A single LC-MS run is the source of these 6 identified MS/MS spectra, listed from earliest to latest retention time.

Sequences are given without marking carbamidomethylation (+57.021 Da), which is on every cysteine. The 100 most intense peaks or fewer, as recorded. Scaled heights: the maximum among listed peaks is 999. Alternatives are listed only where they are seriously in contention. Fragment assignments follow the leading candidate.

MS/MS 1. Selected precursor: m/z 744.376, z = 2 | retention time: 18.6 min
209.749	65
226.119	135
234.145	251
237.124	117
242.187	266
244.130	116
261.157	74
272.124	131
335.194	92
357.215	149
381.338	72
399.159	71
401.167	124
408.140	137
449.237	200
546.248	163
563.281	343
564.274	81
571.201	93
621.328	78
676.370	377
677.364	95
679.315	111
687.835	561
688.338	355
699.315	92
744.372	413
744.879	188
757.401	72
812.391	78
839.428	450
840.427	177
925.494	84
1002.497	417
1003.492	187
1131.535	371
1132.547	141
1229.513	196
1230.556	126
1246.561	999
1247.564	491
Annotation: y2 +SK at 234.145, y3 +T at 335.194, y4 +N at 449.237, y5 +N at 563.281, y6 +I at 676.370, y7 +Y at 839.428, y8 +Y at 1002.497, y9 +E at 1131.535, y10 +D at 1246.561, y11++ +K at 687.835, b2 +IK at 242.187, b3 +D at 357.215, b6 +EYY at 812.391, y5-NH3 at 546.248, y11-NH3++ at 679.315, precursor++ at 744.372, KD internal at 244.130, DEY internal at 408.140, y11++ isotope at 688.338, precursor++ isotope at 744.879, y7 isotope at 840.427, y8 isotope at 1003.492, y9 isotope at 1132.547, y10 isotope at 1247.564
Proposed sequence: IKDEYYINNTSK
Match confidence: firm
Modified residues: none
Explained intensity: 80%
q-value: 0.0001
Precursor neutral mass: 1486.737 Da

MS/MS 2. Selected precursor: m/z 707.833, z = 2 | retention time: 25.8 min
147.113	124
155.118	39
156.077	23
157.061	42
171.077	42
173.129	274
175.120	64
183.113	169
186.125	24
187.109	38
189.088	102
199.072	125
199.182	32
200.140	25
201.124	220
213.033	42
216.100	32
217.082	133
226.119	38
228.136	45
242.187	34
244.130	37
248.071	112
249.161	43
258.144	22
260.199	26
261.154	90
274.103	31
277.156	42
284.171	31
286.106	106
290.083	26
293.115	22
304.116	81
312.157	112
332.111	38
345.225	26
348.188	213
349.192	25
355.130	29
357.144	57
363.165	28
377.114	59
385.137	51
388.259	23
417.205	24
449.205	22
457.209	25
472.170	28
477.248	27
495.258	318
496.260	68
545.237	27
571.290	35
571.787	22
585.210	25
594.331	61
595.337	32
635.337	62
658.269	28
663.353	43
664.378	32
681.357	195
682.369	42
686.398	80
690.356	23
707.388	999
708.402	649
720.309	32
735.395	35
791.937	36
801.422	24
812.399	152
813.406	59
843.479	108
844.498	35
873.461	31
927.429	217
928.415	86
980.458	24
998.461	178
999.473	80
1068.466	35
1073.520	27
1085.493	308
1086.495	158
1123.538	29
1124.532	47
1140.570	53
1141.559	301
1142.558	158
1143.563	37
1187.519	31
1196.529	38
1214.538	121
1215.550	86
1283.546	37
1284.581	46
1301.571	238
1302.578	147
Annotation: y1 +K at 147.113, y2 +N at 261.154, y3 +S at 348.188, y4 +F at 495.258, y5 +V at 594.331, y6 +S at 681.357, y7 +M at 812.399, y8 +D at 927.429, y9 +A at 998.461, y10 +S at 1085.493, y11 +E at 1214.538, y12 +S at 1301.571, b2 +IS at 201.124, y2-NH3 at 244.130, y4-H2O at 477.248, y6-H2O at 663.353, y9-H2O at 980.458, y10-NH3 at 1068.466, y11-H2O at 1196.529, y12-H2O at 1283.546, b2-H2O at 183.113, b3-H2O at 312.157, a2 at 173.129, SV internal at 187.109, SE-CO internal at 189.088, SE-H2O internal at 199.072, SE internal at 217.082, SAD internal at 274.103, SES-H2O internal at 286.106, SES internal at 304.116, y3 isotope at 349.192, y4 isotope at 496.260, y5 isotope at 595.337, y7 isotope at 813.406, y9 isotope at 999.473, y10 isotope at 1086.495, y11 isotope at 1215.550, y12 isotope at 1302.578
Proposed sequence: ISESADMSVFSNK
Match confidence: firm
Modified residues: none
Explained intensity: 51%
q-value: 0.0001
Precursor neutral mass: 1413.651 Da
Probable co-eluting peptide: SCEYISLKPNENNNIVAR/3 at m/z 707.69, with y1 at 175.120, b2 at 248.071, y3 at 345.225, b3 at 377.114, y6 at 686.398, y10 at 1140.570

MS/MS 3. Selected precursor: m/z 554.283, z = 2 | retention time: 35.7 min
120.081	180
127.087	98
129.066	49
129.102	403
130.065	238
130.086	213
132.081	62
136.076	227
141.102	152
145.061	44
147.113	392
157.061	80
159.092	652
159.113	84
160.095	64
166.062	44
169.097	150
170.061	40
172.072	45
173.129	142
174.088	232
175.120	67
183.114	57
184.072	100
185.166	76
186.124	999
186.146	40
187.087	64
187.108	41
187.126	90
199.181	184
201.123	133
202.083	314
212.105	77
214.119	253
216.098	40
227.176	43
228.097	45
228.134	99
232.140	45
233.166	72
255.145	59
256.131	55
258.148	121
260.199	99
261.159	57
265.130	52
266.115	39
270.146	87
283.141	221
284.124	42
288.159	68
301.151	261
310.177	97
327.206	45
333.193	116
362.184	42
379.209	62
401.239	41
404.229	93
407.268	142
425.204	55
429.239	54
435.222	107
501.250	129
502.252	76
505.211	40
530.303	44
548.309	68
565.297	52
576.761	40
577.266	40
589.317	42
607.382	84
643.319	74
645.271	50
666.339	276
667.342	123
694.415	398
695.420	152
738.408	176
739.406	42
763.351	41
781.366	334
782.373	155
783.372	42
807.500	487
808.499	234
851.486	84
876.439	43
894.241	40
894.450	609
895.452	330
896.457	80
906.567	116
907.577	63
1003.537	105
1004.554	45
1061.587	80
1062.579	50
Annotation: y1 +R at 175.120, y2 +G at 232.140, y3 +F at 379.209, y4 +W at 565.297, y5 +T at 666.339, y6 +D at 781.366, y7 +L at 894.450, b2 +NV at 214.119, b3 +L at 327.206, b7 at 876.439, y3-NH3 at 362.184, y6-H2O at 763.351, b3-NH3 at 310.177, b4-NH3 at 425.204, a2 at 186.124, VLDT internal at 429.239, imm. F at 120.081, imm. W at 159.092, imm. W isotope at 160.095, y5 isotope at 667.342, y6 isotope at 782.373, y6 2nd isotope at 783.372, y7 isotope at 895.452, y7 2nd isotope at 896.457
Proposed sequence: NVLDTWFGR
Match confidence: firm
Modified residues: none
Explained intensity: 35%
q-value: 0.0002
Precursor neutral mass: 1106.551 Da
Probable co-eluting peptide: NSVISSIFLK/2 at m/z 554.32, with y1 at 147.113, b2 at 202.083, y2 at 260.199, b3 at 301.151, y3 at 407.268, y5 at 607.382, y6 at 694.415, y7 at 807.500, y8 at 906.567

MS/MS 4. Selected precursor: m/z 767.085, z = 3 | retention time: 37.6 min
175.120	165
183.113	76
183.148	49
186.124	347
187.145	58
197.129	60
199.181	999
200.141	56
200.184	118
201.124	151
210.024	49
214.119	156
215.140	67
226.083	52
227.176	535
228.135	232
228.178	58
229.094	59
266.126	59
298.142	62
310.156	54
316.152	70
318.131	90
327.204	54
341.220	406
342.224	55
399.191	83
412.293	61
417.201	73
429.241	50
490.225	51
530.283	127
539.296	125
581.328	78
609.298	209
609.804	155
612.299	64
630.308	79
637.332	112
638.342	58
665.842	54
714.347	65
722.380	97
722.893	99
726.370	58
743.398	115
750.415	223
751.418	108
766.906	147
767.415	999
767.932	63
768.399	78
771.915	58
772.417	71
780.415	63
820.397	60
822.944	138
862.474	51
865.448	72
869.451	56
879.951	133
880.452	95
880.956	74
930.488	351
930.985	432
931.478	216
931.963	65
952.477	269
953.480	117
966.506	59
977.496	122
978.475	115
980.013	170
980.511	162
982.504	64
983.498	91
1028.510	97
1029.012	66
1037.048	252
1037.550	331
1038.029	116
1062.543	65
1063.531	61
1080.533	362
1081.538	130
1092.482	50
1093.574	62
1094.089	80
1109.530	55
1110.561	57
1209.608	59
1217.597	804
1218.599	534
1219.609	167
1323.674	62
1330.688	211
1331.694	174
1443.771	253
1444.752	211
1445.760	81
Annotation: y1 +R at 175.120, y5 at 637.332, y6 +I at 750.415, y7 +D at 865.448, y8 +S at 952.477, y9 +Q at 1080.533, y10 +H at 1217.597, y10++ at 609.298, y11 +I at 1330.688, y11++ at 665.842, y12 +L at 1443.771, y12++ at 722.380, y13++ +V at 771.915, y15++ +DT at 879.951, y16++ +T at 930.488, y17++ +V at 980.013, y18++ +N at 1037.048, y19++ +L at 1093.574, b2 +IL at 227.176, b3 +N at 341.220, y9-H2O at 1062.543, y18-NH3++ at 1028.510, b15-H2O++ at 822.944, a2 at 199.181, VT-H2O internal at 183.113, NV-CO internal at 186.124, LN-CO internal at 200.141, VT internal at 201.124, NV internal at 214.119, LN internal at 228.135, HQ internal at 266.126, VTD-H2O internal at 298.142, VTD internal at 316.152, TDT internal at 318.131, LNV internal at 327.204, VTDT internal at 417.201, a2 isotope at 200.184, b2 isotope at 228.178, b3 isotope at 342.224, y10++ isotope at 609.804, y6 isotope at 751.418, y13++ isotope at 772.417, y15++ isotope at 880.452, y15++ 2nd isotope at 880.956, y16++ isotope at 930.985, y16++ 2nd isotope at 931.478, y8 isotope at 953.480, y17++ isotope at 980.511, y18-NH3++ isotope at 1029.012, y18++ isotope at 1037.550, y9 isotope at 1081.538, y10 isotope at 1218.599, y10 2nd isotope at 1219.609, y11 isotope at 1331.694
Proposed sequence: ILNVTDTVLIHQSDIGEYLR
Match confidence: firm
Modified residues: none
Explained intensity: 71%
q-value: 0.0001
Precursor neutral mass: 2298.233 Da
Probable co-eluting peptide: NNDKEITEEELNTWSSFLK/3 at m/z 766.37, with b2 at 229.094, y5 at 581.328, b6 at 714.347, y6 at 767.415, y8 at 982.504

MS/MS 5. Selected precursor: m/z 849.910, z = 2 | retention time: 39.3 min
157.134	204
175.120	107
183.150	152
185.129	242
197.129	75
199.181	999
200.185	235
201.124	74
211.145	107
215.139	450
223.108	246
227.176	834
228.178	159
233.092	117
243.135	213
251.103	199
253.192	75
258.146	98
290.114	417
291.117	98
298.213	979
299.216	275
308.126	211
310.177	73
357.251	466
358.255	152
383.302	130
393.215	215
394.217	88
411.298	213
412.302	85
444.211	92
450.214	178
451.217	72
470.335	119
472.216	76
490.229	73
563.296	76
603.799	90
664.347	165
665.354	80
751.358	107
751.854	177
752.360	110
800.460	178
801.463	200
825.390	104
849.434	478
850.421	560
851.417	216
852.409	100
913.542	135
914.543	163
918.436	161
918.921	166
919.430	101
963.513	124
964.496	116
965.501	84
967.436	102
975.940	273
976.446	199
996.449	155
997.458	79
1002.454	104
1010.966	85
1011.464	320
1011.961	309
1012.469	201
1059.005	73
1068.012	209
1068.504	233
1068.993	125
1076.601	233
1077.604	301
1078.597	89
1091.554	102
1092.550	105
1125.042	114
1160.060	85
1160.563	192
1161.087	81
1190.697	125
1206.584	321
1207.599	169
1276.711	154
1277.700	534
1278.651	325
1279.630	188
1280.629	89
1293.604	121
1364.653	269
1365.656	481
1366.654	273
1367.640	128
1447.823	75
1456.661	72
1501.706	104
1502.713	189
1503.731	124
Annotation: y2 +YK at 310.177, y7 at 996.449, y9 +PL at 1206.584, y9++ at 603.799, y10 +S at 1293.604, y11 +Y at 1456.661, b2 +EI at 243.135, b8 at 964.496, a2 at 215.139, b8 isotope at 965.501, y7 isotope at 997.458
Proposed sequence: EIYSPLFNDFYYK
Match confidence: good
Modified residues: none
Explained intensity: 9%
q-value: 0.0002
Precursor neutral mass: 1697.805 Da
Probable co-eluting peptide: YSGISLYISNELPLK/2 at m/z 848.96, with b2 at 251.103, b3 at 308.126, y3 at 357.251, y4 at 470.335, y8 at 913.542, y9 at 1076.601, y11 at 1276.711

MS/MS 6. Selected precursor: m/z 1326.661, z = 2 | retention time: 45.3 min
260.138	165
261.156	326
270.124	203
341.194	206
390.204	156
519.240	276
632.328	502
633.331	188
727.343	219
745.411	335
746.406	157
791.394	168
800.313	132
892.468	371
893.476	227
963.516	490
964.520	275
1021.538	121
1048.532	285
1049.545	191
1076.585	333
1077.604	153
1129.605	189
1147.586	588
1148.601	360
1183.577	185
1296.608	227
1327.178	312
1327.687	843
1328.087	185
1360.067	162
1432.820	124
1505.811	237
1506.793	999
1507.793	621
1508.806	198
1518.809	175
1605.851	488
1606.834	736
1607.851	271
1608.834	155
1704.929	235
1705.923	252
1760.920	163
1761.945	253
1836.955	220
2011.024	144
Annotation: y2 +NK at 261.156, y3 +E at 390.204, y4 +E at 519.240, y5 +I at 632.328, y6 +I at 745.411, y7 +F at 892.468, y8 +A at 963.516, y9 +I at 1076.585, y13 at 1518.809, y14 +S at 1605.851, y15 +V at 1704.929, b2-H2O at 270.124, b7-NH3 at 800.313, a2 at 260.138, y5 isotope at 633.331, y7 isotope at 893.476, y8 isotope at 964.520, y15 isotope at 1705.923
Proposed sequence: WTVDNNSMVSSNQIIAFIIEENK
Match confidence: firm
Modified residues: none
Explained intensity: 37%
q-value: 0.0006
Precursor neutral mass: 2651.307 Da

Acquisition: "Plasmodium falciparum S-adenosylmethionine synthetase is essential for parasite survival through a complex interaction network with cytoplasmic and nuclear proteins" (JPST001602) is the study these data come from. Sample details: organism: Plasmodium falciparum; strain: NF54; extract: streptavidin pull-down of biotinylated proteins; method: nanoLC-MS/MS Orbitrap Exploris 480 DDA positive mode. Peptides were produced with trypsin as the protease. Method used for fragmentation: HCD.